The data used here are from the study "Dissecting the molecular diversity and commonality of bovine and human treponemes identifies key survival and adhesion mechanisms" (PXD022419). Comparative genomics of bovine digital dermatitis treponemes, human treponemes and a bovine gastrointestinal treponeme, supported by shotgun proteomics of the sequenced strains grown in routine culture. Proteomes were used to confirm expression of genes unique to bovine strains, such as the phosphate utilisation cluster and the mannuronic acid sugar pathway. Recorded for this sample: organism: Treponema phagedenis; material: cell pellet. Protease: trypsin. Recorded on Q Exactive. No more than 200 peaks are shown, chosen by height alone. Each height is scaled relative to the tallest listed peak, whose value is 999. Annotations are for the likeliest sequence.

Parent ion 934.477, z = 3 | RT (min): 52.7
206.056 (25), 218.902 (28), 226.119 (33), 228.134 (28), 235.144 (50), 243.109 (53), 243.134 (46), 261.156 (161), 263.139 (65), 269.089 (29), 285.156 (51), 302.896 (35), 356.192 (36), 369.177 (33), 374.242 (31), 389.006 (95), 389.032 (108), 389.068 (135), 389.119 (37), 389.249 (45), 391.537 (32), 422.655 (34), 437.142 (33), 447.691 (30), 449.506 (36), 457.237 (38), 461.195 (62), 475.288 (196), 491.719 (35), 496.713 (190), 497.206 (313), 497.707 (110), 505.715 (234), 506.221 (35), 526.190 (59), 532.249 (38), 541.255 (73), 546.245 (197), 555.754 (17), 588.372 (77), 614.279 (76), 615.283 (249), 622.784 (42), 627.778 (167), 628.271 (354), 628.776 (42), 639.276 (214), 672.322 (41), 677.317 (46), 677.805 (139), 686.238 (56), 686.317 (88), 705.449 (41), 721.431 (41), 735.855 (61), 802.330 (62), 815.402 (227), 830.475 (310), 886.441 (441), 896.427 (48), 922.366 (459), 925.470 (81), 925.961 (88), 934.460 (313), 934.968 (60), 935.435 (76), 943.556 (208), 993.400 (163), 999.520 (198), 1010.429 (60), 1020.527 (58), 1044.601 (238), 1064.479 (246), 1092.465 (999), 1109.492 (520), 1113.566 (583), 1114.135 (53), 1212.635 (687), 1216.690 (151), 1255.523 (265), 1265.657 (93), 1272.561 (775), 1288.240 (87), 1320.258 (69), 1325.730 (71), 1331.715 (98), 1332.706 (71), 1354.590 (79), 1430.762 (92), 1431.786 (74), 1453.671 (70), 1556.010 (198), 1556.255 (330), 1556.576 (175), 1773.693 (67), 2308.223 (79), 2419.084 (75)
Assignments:
228.134  int. IN
235.144  int. VY-CO
243.109  int. NQ
261.156  y2
263.139  int. VY
356.192  int. INQ
374.242  y3
457.237  int. TINQ
461.195  b7-H2O^2
475.288  y4
496.713  b8-H2O^2
497.206  b8-NH3^2
497.707  b8-NH3^2 iso1
505.715  b8^2
506.221  b8^2 iso1
546.245  b9-H2O^2
588.372  y5
627.778  b10-H2O^2
628.271  b10-NH3^2
628.776  b10-NH3^2 iso1
677.317  b11-H2O^2
677.805  b11-NH3^2
686.238  b5-NH3
686.317  b11^2
735.855  b12^2
802.330  b6
830.475  y7
922.366  b7-NH3
943.556  y8
993.400  b8-NH3
1010.429  b8
1044.601  y9
1092.465  b9-NH3
1109.492  b9
1216.690  y11
1255.523  b10-NH3
1272.561  b10
1331.715  y12
1332.706  y12 iso1
1354.590  b11-NH3
1453.671  b12-NH3
Peptide: QYNC[Carbamidomethyl]HVHAVYVVDTATINQLTLNK, probability 99%
Modified residues: carbamidomethylation on C4
Chemical formula: C123H193N35O38S
Theoretical neutral mass: 2800.3966 Da
Intensity explained: 54%
Bonds covered: 14 of 23
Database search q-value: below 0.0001
From protein: Universal stress family protein (FUT82_10575, A0A0B7GYU9)
Protein positions: 32-55